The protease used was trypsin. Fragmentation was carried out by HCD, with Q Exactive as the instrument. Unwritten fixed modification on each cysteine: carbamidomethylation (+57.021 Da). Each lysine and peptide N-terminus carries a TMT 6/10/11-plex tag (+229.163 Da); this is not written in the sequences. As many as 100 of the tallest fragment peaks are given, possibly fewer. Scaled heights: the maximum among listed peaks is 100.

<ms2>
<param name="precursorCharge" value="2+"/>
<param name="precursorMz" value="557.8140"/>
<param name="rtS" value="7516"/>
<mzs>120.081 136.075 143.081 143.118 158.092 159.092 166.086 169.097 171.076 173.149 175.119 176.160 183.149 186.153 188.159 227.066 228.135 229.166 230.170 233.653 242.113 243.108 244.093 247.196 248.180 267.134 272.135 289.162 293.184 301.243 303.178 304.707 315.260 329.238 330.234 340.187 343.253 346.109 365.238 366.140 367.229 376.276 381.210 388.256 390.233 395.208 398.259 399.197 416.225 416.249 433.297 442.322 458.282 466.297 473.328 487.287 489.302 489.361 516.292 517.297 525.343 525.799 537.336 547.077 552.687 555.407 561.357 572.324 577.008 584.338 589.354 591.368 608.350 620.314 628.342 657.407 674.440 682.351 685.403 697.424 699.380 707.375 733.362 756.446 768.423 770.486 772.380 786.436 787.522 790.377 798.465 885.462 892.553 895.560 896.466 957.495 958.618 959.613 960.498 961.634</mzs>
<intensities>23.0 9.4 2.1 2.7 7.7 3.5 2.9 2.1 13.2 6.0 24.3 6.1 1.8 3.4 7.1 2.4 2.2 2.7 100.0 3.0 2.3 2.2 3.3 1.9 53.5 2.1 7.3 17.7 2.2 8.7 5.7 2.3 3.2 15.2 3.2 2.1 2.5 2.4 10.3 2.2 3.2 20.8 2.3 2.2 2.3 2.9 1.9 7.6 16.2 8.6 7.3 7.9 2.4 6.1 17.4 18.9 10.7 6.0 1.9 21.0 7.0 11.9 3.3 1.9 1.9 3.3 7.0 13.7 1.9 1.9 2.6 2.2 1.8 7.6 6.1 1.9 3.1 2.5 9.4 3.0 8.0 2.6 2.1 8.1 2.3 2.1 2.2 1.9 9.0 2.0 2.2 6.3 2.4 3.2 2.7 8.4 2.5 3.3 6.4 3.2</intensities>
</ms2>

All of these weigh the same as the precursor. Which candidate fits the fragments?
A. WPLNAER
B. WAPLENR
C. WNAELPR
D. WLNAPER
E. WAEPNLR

Option B. The number of matched b and y ions is 3 for A, 8 for B, 3 for C, 3 for D and 5 for E.

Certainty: very likely
Assignments: y1 175.119, y2 289.162, y5 628.342, y6 699.380, b1 416.249, b2 487.287, b3 584.338, b4 697.424, y1-NH3 158.092, y2-NH3 272.135, y6-NH3 682.351, a1 388.256, immonium W 159.092, intact tag 230.170